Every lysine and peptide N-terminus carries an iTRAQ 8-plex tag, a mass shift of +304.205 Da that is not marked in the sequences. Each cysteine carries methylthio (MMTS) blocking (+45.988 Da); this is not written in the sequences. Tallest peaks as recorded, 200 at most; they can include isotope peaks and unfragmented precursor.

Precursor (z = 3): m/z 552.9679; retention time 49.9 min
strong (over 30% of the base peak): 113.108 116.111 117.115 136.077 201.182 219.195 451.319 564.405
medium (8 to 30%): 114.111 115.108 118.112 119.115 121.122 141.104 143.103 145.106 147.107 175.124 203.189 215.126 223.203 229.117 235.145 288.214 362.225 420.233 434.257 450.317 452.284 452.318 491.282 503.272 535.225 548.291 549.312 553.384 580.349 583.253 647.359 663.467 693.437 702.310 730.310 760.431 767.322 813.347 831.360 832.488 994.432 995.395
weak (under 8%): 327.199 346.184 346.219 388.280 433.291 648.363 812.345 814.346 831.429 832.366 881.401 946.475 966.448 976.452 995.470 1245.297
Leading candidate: ECFTYVLK
Estimated confidence: secure, 99%
Modified residues: only the fixed ones | Molecular formula: C62[13C]14H121N15[15N]2O19S2 | Theoretical neutral mass: 1655.8876 Da | Explained intensity: 54% | From protein: Xaa-Pro aminopeptidase 1 (XPNPEP1, Q9NQW7) | Position in protein: 442-449 | Organism: Homo sapiens | Neutral mass: 1655.882 Da | Residues the ladder does not order: none
Peak identities:
m/z 113.108: reporter ion
m/z 114.111: reporter ion
m/z 115.108: reporter ion
m/z 116.111: reporter ion
m/z 117.115: reporter ion
m/z 118.112: reporter ion
m/z 119.115: reporter ion
m/z 121.122: reporter ion
m/z 136.077: immonium Y
m/z 434.257: b(1)
m/z 451.319: y(1)
m/z 452.318: y(1) isotope
m/z 564.405: y(2)
m/z 583.253: b(2)
m/z 663.467: y(3)
m/z 730.310: b(3)
m/z 813.347: b(4)-18
m/z 814.346: b(4)-18 isotope
m/z 831.360: b(4)
m/z 832.366: b(4) isotope
m/z 994.432: b(5)

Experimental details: Sample from Homo sapiens. Sample conditions: strain: Calu-3; material: cells. Enzymatic digestion was performed using trypsin. Spectrometer: TripleTOF 5600.